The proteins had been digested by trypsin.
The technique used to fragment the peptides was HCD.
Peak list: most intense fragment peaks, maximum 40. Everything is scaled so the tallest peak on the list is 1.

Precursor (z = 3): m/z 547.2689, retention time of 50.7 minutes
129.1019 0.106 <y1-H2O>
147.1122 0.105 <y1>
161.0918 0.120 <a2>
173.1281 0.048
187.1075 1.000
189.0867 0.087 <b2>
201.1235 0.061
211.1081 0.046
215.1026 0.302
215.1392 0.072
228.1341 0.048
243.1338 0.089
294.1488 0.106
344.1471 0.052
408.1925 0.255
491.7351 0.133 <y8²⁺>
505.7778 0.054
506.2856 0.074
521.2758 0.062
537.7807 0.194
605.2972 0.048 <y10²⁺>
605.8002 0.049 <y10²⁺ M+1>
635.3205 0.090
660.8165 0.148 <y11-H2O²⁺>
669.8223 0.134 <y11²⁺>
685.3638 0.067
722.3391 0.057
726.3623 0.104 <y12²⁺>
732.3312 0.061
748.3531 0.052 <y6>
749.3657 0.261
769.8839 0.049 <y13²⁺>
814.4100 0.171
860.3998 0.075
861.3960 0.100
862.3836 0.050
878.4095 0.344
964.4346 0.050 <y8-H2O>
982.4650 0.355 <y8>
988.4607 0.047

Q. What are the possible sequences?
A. TSIEVQPHTQENEK
Estimated confidence: confident, 99%
Other contenders: none in contention

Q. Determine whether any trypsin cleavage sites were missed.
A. Missed sites: 0.

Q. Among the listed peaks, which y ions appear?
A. y1, y6, y8, y10, y11, y12 and y13.

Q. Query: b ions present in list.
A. b2.

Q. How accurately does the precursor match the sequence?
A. Using the theoretical m/z of 547.2689, one obtains an error of 0.0 ppm.